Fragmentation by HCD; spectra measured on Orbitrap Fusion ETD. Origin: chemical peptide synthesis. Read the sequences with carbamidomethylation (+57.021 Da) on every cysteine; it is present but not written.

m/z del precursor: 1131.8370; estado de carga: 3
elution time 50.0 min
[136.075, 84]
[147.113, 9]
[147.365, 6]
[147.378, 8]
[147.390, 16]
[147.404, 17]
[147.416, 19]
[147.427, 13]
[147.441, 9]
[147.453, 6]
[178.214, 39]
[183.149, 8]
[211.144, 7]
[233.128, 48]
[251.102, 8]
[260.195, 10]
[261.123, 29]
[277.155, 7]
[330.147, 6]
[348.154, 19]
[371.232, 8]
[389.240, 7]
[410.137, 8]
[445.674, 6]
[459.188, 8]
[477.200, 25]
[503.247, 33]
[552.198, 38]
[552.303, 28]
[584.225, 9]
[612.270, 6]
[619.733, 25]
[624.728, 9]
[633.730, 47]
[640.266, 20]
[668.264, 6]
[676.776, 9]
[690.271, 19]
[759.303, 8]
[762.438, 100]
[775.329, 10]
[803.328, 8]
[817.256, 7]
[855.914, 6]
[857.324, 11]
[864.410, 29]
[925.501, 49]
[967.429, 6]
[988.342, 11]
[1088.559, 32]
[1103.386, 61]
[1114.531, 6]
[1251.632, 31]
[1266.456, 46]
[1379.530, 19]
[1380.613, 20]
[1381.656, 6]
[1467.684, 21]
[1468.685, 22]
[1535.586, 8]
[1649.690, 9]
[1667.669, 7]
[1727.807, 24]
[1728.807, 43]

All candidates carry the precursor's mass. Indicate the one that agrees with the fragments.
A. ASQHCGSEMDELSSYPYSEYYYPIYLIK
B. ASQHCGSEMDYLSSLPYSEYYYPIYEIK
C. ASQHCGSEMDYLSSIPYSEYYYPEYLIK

Option B. Matched b and y ions: 7 for A, 20 for B and 18 for C.

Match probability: 0.99
Peak annotations: 762.438 [y_6]; 136.075 [imm(Y)]; 1103.386 [b_10]; 925.501 [y_7]; 233.128 [int PY-28]; 633.730 [b_11^2]; 1266.456 [b_11]; 1728.807 [y_13 M+1]; 552.198 [b_10^2]; 503.247 [int PIYE]; 1088.559 [y_8]; 1251.632 [y_9]; 864.410 [y_13^2]; 261.123 [int PY]; 552.303 [y_4]; 477.200 [int PYSE]; 1727.807 [y_13]; 1468.685 [y_11 M+1]; 1467.684 [y_11]; 640.266 [int PYSEY]; 690.271 [b_12^2]; 348.154 [int PYS]; 1379.530 [b_12]; 857.324 [b_8]; 988.342 [b_9]; 260.195 [y_2]; 624.728 [b_11-18^2]; 584.225 [b_5]; 147.113 [y_1]; 803.328 [int PYSEYY]; 251.102 [int YS]; 410.137 [int MDY]; 1535.586 [b_14-18]; 183.149 [int LP-28]; 371.232 [y_3-18]; 277.155 [int YL]; 211.144 [int LP]; 389.240 [y_3]; 855.914 [y_13-17^2]; 330.147 [int PYS-18]